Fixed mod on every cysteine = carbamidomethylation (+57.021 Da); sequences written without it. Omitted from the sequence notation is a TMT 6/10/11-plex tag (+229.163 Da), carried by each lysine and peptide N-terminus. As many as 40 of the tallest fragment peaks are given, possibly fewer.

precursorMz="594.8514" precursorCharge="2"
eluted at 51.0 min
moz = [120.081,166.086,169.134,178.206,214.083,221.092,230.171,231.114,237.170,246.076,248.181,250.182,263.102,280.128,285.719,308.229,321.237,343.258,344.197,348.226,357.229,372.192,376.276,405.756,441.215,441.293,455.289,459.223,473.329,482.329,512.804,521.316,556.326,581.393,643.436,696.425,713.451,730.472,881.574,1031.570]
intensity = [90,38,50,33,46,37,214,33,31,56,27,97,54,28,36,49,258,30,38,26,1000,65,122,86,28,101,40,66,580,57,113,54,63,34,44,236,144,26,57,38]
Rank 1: LRVDPVNF [99%]
Monoisotopic mass: 1187.6865 Da; Share of listed intensity explained: 51%; Bond coverage: 5 of 7; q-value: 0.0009; Measured neutral mass: 1187.688 Da; Order not shown by the fragments: R2-D4
Marked peaks:
* 357.229 = b4^2+
* 696.425 = b4-17
* 230.171 = tag ion
* 713.451 = b4
* 120.081 = Imm-F
* 405.756 = b5^2+
* 459.223 = y4-17
* 482.329 = b2-17
* 263.102 = y2-17
* 455.289 = b6^2+
* 166.086 = y1
* 581.393 = b3-17
* 343.258 = b1
* 280.128 = y2
* 348.226 = b4-18^2+

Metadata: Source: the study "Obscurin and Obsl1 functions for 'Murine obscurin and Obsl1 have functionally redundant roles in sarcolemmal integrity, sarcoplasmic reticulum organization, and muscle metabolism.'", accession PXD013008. In terms of species, the sample is from Mus musculus. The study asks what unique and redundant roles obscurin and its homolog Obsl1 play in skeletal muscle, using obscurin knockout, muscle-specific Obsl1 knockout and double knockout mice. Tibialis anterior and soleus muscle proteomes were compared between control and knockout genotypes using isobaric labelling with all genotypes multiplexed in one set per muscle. The sample was digested using trypsin. Tandem mass spectra were obtained on LTQ Orbitrap Elite by means of HCD fragmentation.